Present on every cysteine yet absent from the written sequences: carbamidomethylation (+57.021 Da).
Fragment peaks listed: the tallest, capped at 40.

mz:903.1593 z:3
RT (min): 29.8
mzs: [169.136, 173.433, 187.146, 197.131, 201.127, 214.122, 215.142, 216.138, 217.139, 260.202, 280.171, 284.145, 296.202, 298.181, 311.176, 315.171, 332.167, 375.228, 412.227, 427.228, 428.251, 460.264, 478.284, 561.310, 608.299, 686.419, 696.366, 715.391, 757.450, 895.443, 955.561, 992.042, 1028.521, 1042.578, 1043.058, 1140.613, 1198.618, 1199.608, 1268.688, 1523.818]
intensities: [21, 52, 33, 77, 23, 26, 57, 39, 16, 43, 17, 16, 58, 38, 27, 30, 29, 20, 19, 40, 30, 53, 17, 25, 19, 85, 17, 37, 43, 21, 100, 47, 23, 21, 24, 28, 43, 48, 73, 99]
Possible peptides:
1. ITVNPVTPFSKPSAPSEPTAPTIDIK - probable
Modifications: none
Formula: C123H199N29O39
Calculated mass: 2706.4480 Da
Error: +3.0 ppm
Bond coverage: 11 of 25
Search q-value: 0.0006
Taxon: Fusobacterium nucleatum
Order not fixed by the main ion series: I1-T2, V3-N4, P5-V6, P8-K11, P12-A14, P15-E17, P18-T19, P21-I23, I25-K26
Marked peaks: 187.146 = a2 | 197.131 = b2-18 | 201.127 = int(TV) | 214.122 = int(VN) | 215.142 = b2 | 216.138 = int(SK) | 260.202 = y2 | 280.171 = int(PVT-18) | 296.202 = b3-18 | 298.181 = int(PVT) | 311.176 = int(VNP) | 315.171 = int(TVN) | 332.167 = int(PFS) | 375.228 = y3 | 412.227 = int(TVNP) | 427.228 = int(PTID) | 428.251 = b4 | 460.264 = int(PFSK) | 478.284 = y9^2+ | 686.419 = y6 | 757.450 = y7 | 955.561 = y9 | 992.042 = y19^2+ | 1042.578 = y20^2+ | 1140.613 = y22^2+ | 1268.688 = y12 | 1523.818 = y15

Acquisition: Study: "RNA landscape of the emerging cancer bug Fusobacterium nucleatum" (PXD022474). Material from Fusobacterium nucleatum subsp. nucleatum ATCC 23726 was analysed. The sample: strain: ATCC 23726. Enzyme: trypsin. Fragment spectra were generated by HCD and measured on Orbitrap Fusion.